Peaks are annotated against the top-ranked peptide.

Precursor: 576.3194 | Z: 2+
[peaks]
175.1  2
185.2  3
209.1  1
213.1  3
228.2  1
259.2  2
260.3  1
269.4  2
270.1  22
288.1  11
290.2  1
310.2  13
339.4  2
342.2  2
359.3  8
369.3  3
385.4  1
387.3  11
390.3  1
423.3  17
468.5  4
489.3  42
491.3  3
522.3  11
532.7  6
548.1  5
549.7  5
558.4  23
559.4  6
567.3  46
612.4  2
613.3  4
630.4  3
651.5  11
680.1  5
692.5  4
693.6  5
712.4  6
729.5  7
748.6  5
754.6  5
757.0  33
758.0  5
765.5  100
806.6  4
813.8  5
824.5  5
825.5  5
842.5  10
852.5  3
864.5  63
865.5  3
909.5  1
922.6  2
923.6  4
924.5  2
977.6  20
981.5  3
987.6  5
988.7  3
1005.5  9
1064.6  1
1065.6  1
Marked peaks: 175.1: b2+ | 270.1: b3-H2O+ | 288.1: b3+ | 310.2: y2+ | 359.3: a4+ | 369.3: b4-H2O+ | 387.3: b4+ | 423.3: y3+ | 489.3: y8++ | 522.3: y4+ | 567.3: prec-H2O++ | 612.4: b6-H2O+ | 613.3: b6-NH3+ | 630.4: b6+ | 651.5: y5+ | 712.4: b7-NH3+ | 729.5: b7+ | 765.5: y6+ | 824.5: b8-H2O+ | 842.5: b8+ | 864.5: y7+ | 865.5: y7+ 13C | 977.6: y8+ | 987.6: b9-H2O+ | 1005.5: b9+
Sequence: SSLVNEVLYK
Conf.: 99%
Next best: nothing close
Elemental formula: C52H86N12O17
Monoisotopic mass: 1150.6234 Da
Precursor mass error: +0.7 ppm
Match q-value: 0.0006
Taxon: Staphylococcus aureus
Measured neutral mass: 1150.624 Da

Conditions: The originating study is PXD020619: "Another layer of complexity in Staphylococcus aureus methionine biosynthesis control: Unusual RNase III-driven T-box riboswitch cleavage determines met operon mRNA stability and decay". Sampled organism(s): Staphylococcus aureus subsp. aureus str. Newman. The peptides come from proteins digested with trypsin. Expect fragment mass errors of up to 0.5 m/z.